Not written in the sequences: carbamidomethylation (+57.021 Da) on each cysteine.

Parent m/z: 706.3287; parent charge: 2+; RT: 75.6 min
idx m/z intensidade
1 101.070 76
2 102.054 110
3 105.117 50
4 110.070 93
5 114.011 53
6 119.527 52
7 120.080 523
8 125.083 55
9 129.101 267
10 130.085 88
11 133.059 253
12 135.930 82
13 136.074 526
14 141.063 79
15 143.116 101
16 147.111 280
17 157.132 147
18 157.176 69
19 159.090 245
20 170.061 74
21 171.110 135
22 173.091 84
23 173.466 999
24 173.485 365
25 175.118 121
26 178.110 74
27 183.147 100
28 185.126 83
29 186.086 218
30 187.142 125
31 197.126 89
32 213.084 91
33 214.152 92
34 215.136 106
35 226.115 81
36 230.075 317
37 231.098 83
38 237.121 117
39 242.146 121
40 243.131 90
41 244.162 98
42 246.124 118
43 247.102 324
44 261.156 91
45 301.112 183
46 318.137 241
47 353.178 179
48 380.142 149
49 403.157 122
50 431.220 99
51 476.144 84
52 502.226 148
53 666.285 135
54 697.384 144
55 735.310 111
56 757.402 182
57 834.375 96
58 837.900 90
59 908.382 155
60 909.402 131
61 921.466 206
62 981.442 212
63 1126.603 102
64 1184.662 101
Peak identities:
| m/z | ion |
|---|---|
| 133.059 | y1 +N |
| 247.102 | y2 +N |
| 318.137 | y3 +A |
| 431.220 | y4 +I |
| 380.142 | b3 +YTD |
| 230.075 | y2-NH3 |
| 301.112 | y3-NH3 |
| 237.121 | a2 |
| 403.157 | internal TDW |
| 502.226 | internal TDWV |
| 101.070 | imm. Q |
| 136.074 | imm. Y |
| 159.090 | imm. W |
Top hit: YTDWVQSTIANN [very likely]
Formula: C62H90N16O22 | Monoisotopic mass: 1410.6416 Da | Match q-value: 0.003 | Protein: trypsin (ROHU_037367, A0A498LY31) | Precursor neutral mass: 1410.643 Da

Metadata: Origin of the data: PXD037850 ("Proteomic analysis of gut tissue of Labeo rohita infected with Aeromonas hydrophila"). This one is from Labeo rohita. Sample details: material: intestine tissue; treatment: vehicle (PBS injection); time: 48 hours post infection. Digestion of the proteins employed trypsin. Fragmentation by HCD; spectra measured on Orbitrap Fusion.